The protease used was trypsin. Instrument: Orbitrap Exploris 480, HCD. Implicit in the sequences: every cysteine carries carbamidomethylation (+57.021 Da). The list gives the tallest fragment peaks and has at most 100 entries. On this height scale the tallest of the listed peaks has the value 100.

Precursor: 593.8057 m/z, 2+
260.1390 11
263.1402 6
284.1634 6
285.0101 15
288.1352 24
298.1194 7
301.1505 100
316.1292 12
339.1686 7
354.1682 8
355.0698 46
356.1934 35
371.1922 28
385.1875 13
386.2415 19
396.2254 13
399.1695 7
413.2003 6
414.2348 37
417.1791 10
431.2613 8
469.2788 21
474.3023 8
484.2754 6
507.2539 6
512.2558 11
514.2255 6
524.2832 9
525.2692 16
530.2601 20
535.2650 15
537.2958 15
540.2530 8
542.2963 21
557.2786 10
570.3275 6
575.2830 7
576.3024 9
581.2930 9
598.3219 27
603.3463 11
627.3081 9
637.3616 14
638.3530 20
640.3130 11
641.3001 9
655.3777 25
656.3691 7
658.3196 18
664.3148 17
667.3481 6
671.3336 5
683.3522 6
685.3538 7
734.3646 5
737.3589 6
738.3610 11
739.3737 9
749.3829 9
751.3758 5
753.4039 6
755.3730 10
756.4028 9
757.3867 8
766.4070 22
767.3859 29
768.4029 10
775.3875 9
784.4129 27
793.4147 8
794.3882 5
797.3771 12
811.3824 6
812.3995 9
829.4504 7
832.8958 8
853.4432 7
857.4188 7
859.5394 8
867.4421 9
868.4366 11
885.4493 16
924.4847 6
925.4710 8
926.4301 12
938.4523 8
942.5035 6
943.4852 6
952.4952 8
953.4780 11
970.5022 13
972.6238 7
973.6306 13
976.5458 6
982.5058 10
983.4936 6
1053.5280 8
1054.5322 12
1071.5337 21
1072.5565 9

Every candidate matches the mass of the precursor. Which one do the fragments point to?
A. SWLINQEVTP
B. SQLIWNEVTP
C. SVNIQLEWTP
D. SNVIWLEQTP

(C)

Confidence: 99%
Assigned peaks:
- 301.1505: b3
- 414.2348: b4
- 542.2963: b5
- 655.3777: b6
- 784.4129: b7
- 970.5022: b8
- 1071.5337: b9
- 385.1875: y3-18
- 514.2255: y4-18
- 627.3081: y5-18
- 755.3730: y6-18
- 982.5058: y8-18
- 983.4936: y8-17
- 396.2254: b4-18
- 524.2832: b5-18
- 525.2692: b5-17
- 637.3616: b6-18
- 638.3530: b6-17
- 766.4070: b7-18
- 767.3859: b7-17
- 952.4952: b8-18
- 953.4780: b8-17
- 1053.5280: b9-18
- 1054.5322: b9-17
- 386.2415: a4
- 942.5035: a8
- 356.1934: NIQ internal
- 371.1922: QLE internal
- 399.1695: EWT-18 internal
- 417.1791: EWT internal
- 469.2788: NIQL internal
- 484.2754: IQLE internal
- 530.2601: LEWT internal